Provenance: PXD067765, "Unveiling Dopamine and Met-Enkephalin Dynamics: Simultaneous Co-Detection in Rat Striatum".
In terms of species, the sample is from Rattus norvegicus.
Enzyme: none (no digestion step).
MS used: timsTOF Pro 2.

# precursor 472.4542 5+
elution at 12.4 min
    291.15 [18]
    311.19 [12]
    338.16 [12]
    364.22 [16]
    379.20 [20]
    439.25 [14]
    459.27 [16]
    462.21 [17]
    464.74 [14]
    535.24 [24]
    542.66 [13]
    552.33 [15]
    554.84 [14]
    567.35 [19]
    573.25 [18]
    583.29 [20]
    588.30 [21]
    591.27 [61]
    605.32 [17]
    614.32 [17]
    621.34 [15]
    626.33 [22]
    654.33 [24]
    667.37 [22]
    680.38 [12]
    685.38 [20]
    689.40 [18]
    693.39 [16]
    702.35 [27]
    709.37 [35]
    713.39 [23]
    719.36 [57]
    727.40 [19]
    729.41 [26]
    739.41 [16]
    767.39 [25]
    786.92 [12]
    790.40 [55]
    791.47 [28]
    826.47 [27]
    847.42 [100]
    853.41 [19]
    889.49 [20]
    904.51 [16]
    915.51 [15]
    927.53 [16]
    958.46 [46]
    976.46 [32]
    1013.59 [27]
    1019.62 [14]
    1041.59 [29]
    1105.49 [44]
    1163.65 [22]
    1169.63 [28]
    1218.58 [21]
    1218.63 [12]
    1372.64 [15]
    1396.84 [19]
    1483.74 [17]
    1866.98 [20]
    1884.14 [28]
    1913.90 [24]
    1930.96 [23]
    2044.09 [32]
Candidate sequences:
#1 VSKLAKREEVLEEGAKEARSE [0.99]
Modifications: none
Formula: C99H172N30O36
Calculated monoisotopic mass: 2357.2551 Da
Mass error: -8.7 ppm
Intensity explained: 34%
Backbone bonds with an ion: 9 of 20
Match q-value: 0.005
Observed mass: 2357.235 Da
Stretches of unproven order: V1-L4, A5-E9, E17-E21
Fragment annotation:
* 573.25 = y5-H2O
* 591.27 = y5
* 719.36 = y6
* 790.40 = y7
* 847.42 = y8
* 958.46 = y9-H2O
* 976.46 = y9
* 1013.59 = a9
* 1041.59 = b9
* 1105.49 = y10
* 1218.58 = y11
* 1930.96 = y17